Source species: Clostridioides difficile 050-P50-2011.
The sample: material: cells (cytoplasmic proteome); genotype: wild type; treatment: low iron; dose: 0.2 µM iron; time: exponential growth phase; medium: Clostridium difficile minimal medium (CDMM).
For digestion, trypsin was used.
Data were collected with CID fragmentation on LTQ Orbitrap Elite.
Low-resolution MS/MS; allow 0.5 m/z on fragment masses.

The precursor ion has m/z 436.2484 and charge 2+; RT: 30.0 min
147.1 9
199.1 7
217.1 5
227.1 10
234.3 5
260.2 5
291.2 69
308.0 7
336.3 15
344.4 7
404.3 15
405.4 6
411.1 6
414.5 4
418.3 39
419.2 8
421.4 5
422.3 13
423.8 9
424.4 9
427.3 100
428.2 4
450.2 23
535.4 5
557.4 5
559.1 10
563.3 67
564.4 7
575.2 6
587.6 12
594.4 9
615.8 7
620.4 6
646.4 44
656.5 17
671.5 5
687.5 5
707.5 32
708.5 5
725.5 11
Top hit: EAGPLLGSK
Probability correct: 99%
Intensity explained: 60%
Species: Clostridioides difficile
Observed mass: 870.482 Da
Explained peaks:
- y1, 147.1
- y2-NH3, 217.1
- y2, 234.3
- y3, 291.2
- y7²⁺, 336.3
- y4, 404.3
- y4 isotope, 405.4
- precursor-H2O²⁺, 427.3
- b5-H2O, 450.2
- b6-H2O, 563.3
- b6-H2O isotope, 564.4
- b7-H2O, 620.4
- y7, 671.5
- b8-H2O, 707.5
- b8-H2O isotope, 708.5
- b8 or y8-NH3, 725.5